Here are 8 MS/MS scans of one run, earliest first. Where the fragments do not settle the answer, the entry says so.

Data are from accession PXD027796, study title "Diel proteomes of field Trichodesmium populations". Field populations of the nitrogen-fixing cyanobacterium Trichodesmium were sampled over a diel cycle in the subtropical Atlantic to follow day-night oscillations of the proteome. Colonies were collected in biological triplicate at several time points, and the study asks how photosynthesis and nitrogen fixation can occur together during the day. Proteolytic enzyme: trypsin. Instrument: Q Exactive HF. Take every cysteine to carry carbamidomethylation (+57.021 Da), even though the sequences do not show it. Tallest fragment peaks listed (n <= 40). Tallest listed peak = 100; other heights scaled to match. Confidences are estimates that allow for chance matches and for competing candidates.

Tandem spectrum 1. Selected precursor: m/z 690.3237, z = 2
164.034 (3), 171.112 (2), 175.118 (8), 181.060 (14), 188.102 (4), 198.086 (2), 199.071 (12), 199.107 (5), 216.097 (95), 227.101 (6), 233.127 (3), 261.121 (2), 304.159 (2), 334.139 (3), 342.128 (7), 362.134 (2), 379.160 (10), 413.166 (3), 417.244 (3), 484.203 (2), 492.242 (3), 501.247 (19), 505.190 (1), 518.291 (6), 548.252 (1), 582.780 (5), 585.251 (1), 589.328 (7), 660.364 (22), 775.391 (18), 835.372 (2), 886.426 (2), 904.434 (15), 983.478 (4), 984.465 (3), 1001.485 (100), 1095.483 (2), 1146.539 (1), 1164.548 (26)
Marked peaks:
175.118,y1
775.391,y6
904.434,y7
1001.485,y8
501.247,y8++
1164.548,y9
582.780,y9++
216.097,b2
379.160,b3
886.426,y7-H2O
983.478,y8-H2O
984.465,y8-NH3
492.242,y8-H2O++
1146.539,y9-H2O
198.086,b2-H2O
199.071,b2-NH3
362.134,b3-NH3
188.102,a2
Assignment: QSYPEVVDHQR plus a sodium ion in place of a proton (+21.982 Da), site not determined
ID confidence: good, 85%
Neutral mass: 1378.633 Da

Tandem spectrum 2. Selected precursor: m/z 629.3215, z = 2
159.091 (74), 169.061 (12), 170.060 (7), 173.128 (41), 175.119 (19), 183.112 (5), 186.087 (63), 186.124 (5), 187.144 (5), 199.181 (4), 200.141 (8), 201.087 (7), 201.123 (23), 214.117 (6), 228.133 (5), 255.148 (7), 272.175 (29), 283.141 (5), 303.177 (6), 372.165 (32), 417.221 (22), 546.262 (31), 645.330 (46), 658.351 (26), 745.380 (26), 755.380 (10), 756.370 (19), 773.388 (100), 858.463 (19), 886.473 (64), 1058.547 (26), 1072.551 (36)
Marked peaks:
175.119,y1
303.177,y2
417.221,y3
546.262,y4
645.330,y5
773.388,y6
886.473,y7
1072.551,y8
186.087,b2
372.165,b3
169.061,b2-NH3
200.141,int(QV-CO)
228.133,int(QV)
159.091,W immonium
Assignment: GQWIQVQ(+0.98)NQR
ID confidence: good, 95%
Other candidates: GQWIQVQN(+0.98)QR - speculative, 5%
Positional isomers that this scan does not fully resolve.
Mass error: +1.8 ppm | Bond coverage: 8 of 9 | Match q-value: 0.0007 | Neutral mass: 1256.628 Da

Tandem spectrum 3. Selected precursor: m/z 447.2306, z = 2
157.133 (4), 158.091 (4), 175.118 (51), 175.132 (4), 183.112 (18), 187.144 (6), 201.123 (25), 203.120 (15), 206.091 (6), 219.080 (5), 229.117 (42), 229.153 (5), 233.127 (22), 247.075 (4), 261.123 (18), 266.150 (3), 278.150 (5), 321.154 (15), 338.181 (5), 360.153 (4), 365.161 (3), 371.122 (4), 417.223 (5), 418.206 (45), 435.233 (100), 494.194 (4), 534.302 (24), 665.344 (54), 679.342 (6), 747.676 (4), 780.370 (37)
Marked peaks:
175.118,y1
338.181,y2
435.233,y3
534.302,y4
665.344,y5
780.370,y6
229.117,b2
158.091,y1-NH3
321.154,y2-NH3
417.223,y3-H2O
418.206,y3-NH3
201.123,a2
219.080,int(DM-CO)
233.127,int(PY-CO)
247.075,int(DM)
261.123,int(PY)
Assignment: LDMVPYR
ID confidence: firm, 99%
Mass error: -1.1 ppm | Bond coverage: 6 of 6 | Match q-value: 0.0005 | Neutral mass: 892.447 Da

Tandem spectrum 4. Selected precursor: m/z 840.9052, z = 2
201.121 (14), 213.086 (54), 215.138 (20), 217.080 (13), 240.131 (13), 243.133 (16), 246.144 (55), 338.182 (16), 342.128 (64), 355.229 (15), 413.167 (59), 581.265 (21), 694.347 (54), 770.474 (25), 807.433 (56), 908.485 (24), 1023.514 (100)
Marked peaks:
246.144,y2
201.121,b2
338.182,b3
581.265,b5
694.347,b6
807.433,b7
908.485,b8
1023.514,b9
213.086,int(DP)
215.138,int(LT)
217.080,int(TD)
342.128,int(PDE)
413.167,int(PDEA)
Assignment: LSHDQLLTDPDEAVQ
ID confidence: firm, 99%
Mass error: -2.6 ppm | Bond coverage: 8 of 14 | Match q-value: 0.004 | Neutral mass: 1679.796 Da

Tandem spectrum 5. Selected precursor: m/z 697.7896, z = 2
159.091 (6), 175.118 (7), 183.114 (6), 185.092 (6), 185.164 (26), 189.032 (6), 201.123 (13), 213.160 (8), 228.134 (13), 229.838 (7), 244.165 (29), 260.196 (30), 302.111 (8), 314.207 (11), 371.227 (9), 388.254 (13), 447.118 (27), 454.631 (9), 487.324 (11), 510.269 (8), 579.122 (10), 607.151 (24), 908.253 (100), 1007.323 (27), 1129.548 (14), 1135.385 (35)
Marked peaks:
260.196,y2
388.254,y3
487.324,y4
447.118,b4
607.151,b5
908.253,b7
1007.323,b8
1135.385,b9
371.227,y3-NH3
228.134,int(VQ)
302.111,int(WD)
159.091,W immonium
Assignment: M(+15.99)D(-18.01)SDCWDVQLK
ID confidence: speculative, 25%
Other candidates: M(+15.99)DSD(-18.01)CWDVQLK - speculative, 25%; M(+15.99)DS(-18.01)DCWDVQLK - speculative, 20%; M(+15.99)DSDCWD(-18.01)VQLK - speculative, 15%
Positional isomers that this scan does not fully resolve.
Neutral mass: 1393.565 Da

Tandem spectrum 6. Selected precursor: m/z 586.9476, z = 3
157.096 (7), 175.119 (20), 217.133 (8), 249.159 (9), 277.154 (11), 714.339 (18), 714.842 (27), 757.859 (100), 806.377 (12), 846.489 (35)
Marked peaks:
175.119,y1
714.339,y13++
757.859,y14++
806.377,y15++
217.133,a2
714.842,y13++ 13C
Assignment: FPSSSDLESVQGSIQR + a sodium ion in place of a proton (+21.982 Da) (site open)
ID confidence: tentative, 40%
Neutral mass: 1757.821 Da

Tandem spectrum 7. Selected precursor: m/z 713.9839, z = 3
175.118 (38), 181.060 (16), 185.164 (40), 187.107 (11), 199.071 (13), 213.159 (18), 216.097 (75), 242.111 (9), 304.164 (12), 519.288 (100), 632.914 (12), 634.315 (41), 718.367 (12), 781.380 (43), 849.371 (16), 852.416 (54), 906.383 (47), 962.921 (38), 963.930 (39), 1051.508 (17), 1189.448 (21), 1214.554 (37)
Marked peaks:
175.118,y1
519.288,y5
634.315,y6
781.380,y7
852.416,y8
906.383,y17++
962.921,y18++
216.097,b2
1189.448,b11
199.071,b2-NH3
Assignment: SQIDESSFTDGVAFDGSSIR with a sodium ion in place of a proton (+21.982 Da) (unlocalised)
ID confidence: tentative, 40%
Neutral mass: 2138.930 Da

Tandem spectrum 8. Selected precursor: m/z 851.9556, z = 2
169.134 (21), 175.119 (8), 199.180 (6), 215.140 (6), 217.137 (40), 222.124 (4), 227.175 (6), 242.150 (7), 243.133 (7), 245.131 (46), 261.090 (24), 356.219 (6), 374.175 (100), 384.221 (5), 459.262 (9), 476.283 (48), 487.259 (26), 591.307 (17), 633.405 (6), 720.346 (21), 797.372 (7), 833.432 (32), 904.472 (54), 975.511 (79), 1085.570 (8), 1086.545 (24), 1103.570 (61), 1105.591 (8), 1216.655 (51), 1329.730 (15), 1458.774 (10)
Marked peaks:
175.119,y1
591.307,y5
720.346,y6
833.432,y7
904.472,y8
975.511,y9
1103.570,y10
1216.655,y11
1329.730,y12
374.175,b3
487.259,b4
1085.570,y10-H2O
1086.545,y10-NH3
459.262,a4
199.180,int(LL-CO)
215.140,int(IE-CO)
227.175,int(LL)
242.150,int(LQ)
243.133,int(IE)
384.221,int(LQAA)
Assignment: VME(+14.02)LLQAAIED(+14.02)TVSR
ID confidence: speculative, 20%
Other candidates: VME(+14.02)LLQAAIEDTVSR(+14.02) - speculative, 5%
Positional isomers that this scan does not fully resolve.
Neutral mass: 1701.897 Da